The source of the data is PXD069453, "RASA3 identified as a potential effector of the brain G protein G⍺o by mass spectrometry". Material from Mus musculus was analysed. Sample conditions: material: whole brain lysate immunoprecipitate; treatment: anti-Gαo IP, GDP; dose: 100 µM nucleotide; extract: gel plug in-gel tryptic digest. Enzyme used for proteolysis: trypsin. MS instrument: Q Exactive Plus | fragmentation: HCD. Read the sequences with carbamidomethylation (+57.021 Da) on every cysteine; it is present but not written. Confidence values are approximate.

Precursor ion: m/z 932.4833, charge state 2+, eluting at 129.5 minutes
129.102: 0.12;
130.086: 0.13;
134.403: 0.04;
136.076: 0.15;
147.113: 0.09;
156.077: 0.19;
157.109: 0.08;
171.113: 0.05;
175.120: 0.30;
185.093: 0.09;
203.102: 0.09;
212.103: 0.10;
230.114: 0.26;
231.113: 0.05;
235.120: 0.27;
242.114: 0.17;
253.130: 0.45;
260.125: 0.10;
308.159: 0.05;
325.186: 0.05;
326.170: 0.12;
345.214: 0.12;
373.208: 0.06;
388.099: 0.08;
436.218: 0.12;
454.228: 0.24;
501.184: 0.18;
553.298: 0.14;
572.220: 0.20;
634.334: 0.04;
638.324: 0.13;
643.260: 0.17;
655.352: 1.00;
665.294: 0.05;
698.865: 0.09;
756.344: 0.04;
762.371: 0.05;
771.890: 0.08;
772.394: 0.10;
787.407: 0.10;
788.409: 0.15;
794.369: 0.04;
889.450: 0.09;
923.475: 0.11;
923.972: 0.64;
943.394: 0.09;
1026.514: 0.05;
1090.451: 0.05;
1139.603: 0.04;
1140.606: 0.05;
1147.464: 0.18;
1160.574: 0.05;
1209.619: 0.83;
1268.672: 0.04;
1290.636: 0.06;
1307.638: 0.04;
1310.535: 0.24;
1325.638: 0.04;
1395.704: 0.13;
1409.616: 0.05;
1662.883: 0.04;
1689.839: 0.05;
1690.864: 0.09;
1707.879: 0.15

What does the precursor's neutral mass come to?
Applying (m/z − 1.00728) × 2 yields 1862.952 Da.

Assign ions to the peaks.
y1-H2O at 157.11 | y1 at 175.12 | b8-H2O++ at 436.22 | b11++ at 634.33 | b6-NH3 at 638.32 | b6 at 655.35 | b13++ at 771.89 | b13++ iso1 at 772.39 | b8 at 889.45 | precursor-H2O++ at 923.48 | precursor-NH3++ at 923.97 | b9 at 1026.51 | b10 at 1139.60 | b10 iso1 at 1140.61 | y9 at 1209.62 | y10-NH3 at 1307.64 | b12 at 1395.70 | b14 at 1689.84 | y14-NH3 at 1690.86 | y14 at 1707.88

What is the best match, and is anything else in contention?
{"RAQLADSFHLQQFFR": "99%"}